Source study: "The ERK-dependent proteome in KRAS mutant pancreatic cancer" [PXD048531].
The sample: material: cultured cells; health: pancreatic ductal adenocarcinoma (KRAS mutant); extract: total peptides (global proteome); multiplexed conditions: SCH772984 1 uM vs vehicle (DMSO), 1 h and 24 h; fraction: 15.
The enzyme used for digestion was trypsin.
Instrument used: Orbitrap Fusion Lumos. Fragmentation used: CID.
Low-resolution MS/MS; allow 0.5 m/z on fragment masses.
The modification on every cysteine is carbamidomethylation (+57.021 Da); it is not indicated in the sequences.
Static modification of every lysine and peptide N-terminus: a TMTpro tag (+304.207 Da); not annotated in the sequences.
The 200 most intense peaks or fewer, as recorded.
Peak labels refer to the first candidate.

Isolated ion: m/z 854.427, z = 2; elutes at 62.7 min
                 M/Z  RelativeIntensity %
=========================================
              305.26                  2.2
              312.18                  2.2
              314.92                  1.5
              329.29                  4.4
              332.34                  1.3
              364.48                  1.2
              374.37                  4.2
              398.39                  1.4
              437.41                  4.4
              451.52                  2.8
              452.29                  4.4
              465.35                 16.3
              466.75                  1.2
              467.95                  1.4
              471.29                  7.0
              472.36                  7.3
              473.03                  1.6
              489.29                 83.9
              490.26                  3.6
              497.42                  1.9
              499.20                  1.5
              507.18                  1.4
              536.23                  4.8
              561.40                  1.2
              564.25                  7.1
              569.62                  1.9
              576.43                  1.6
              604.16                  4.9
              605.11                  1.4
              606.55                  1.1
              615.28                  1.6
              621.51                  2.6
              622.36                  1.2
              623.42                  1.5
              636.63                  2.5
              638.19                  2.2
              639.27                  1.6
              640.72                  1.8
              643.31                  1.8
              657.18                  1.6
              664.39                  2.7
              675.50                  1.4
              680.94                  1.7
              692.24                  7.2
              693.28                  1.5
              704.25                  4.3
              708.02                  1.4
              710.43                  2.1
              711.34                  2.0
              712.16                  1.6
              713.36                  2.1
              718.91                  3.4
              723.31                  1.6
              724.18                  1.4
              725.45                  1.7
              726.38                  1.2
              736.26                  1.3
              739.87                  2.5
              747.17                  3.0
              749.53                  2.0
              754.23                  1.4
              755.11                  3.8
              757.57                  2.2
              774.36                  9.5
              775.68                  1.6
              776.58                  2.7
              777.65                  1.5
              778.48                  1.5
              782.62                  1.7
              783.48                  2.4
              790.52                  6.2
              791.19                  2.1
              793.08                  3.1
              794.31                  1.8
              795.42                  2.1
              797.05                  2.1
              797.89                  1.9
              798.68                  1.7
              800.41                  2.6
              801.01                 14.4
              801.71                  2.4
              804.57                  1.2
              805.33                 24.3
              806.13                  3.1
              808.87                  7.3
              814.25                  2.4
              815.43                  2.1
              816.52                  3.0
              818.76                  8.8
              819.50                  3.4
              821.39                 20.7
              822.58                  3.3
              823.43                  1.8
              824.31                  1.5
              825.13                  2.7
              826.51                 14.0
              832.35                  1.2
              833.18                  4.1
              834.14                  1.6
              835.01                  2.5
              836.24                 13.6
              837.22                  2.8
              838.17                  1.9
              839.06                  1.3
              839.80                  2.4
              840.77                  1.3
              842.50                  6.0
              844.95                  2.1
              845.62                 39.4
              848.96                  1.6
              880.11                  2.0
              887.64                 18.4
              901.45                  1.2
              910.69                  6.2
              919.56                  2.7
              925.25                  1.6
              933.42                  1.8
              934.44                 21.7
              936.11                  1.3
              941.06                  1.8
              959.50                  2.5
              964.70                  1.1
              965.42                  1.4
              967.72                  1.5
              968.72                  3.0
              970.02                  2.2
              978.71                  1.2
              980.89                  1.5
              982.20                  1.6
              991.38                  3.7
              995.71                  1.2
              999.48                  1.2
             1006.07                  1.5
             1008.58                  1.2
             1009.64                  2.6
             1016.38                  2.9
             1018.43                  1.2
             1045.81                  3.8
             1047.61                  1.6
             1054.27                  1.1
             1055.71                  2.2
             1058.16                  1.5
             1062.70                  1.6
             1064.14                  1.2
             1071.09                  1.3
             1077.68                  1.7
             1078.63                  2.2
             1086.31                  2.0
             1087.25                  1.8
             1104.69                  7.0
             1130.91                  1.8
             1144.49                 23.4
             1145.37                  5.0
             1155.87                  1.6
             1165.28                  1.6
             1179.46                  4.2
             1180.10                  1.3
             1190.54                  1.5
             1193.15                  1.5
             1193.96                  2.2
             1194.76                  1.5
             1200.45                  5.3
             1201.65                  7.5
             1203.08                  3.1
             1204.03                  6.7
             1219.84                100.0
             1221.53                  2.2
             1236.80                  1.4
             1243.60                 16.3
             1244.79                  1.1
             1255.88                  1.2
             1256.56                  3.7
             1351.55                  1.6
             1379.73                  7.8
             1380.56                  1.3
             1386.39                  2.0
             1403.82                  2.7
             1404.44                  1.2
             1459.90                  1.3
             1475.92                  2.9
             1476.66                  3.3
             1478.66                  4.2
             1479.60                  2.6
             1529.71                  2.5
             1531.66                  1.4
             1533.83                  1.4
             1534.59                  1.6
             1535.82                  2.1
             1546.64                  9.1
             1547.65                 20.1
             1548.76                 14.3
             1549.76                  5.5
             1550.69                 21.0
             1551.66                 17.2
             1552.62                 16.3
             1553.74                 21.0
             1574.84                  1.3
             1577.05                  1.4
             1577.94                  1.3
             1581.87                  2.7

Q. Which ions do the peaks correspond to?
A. 1219.84 -> b9; 489.29 -> y4; 845.62 -> p-H2O^2; 1144.49 -> y11; 934.44 -> b6; 821.39 -> b5; 887.64 -> y8; 465.35 -> b1; 1243.60 -> y12; 774.36 -> y7; 1379.73 -> b10; 1201.65 -> b9-H2O; 564.25 -> b2; 1104.69 -> b8; 471.29 -> y4-H2O; 1145.37 -> y11 13C; 604.16 -> y5; 437.41 -> a1; 329.29 -> y3; 490.26 -> y4 13C; 1476.66 -> b11; 822.58 -> b5 13C; 664.39 -> a4; 621.51 -> b3; 312.18 -> y3-NH3; 605.11 -> y5 13C; 1380.56 -> b10 13C; 622.36 -> b3 13C; 1244.79 -> y12 13C

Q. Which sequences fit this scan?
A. CVGAELGLDCPGR
Confidence in the match: 99%
Alternative assignments: n/a

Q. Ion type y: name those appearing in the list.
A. y3, y4, y5, y7, y8, y11 and y12.

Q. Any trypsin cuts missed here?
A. None present.

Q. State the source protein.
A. Uridine phosphorylase 1 (UPP1, Q16831), residues 71 to 83.

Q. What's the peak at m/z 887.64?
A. m/z 887.64 = y8; the last 8 residues (LGLDCPGR), charge 1+.